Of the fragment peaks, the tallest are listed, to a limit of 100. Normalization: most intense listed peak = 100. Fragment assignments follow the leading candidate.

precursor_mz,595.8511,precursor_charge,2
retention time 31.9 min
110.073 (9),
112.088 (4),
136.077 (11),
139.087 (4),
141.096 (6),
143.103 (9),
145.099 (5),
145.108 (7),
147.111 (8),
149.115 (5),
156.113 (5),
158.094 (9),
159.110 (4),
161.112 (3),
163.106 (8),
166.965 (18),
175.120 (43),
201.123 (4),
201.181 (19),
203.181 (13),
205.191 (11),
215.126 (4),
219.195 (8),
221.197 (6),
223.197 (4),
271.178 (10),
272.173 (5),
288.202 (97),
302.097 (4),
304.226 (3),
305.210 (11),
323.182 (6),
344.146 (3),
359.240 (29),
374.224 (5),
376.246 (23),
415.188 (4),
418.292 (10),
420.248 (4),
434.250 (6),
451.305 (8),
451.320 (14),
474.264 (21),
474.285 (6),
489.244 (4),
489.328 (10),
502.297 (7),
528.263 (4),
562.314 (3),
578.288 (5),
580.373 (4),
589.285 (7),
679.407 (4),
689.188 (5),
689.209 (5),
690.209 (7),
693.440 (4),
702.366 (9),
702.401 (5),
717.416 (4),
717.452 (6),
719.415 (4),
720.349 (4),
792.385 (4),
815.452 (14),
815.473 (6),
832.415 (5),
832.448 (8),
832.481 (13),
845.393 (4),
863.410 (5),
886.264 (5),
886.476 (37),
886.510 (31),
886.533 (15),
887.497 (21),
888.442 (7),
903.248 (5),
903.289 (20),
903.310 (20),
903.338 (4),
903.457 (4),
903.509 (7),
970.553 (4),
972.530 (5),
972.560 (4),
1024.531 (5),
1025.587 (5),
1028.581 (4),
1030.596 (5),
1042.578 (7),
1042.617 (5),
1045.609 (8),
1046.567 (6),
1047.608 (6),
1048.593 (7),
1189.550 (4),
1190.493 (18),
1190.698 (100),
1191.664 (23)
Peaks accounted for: 112.088 -> Imm-R-NH3; 158.094 -> y1-NH3+; 175.120 -> y1+; 271.178 -> y2-NH3+; 288.202 -> y2+; 302.097 -> internal-DDA; 305.210 -> tag ion; 344.146 -> internal-LDD; 359.240 -> y3+; 376.246 -> b1+; 474.264 -> y4+; 489.328 -> b2+; 589.285 -> y5+; 702.366 -> y6+; 717.452 -> b4+; 815.452 -> y7+; 832.481 -> b5+; 903.509 -> b6+; 1190.698 -> precursor+
Proposed sequence: (+304.21)-ALLDDALR
Certainty: high
Molecular formula: C45[13C]7H91N14[15N]O16 | Theoretical neutral mass: 1189.6973 Da | Explained intensity: 40% | Bond coverage: 7 of 7 | Protein match: Multimerin 2 (MMRN2, A0ABI7WMI4) | Protein's organism: Felis catus | Stretches of unproven order: none

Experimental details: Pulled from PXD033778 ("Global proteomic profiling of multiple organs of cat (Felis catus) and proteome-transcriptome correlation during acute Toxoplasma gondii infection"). Material from Felis catus was analysed. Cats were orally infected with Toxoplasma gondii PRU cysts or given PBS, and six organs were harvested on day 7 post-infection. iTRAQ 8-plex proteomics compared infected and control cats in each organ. Experimental condition: time: 7 days post-infection. Cleaved with trypsin. Instrument: TripleTOF 5600.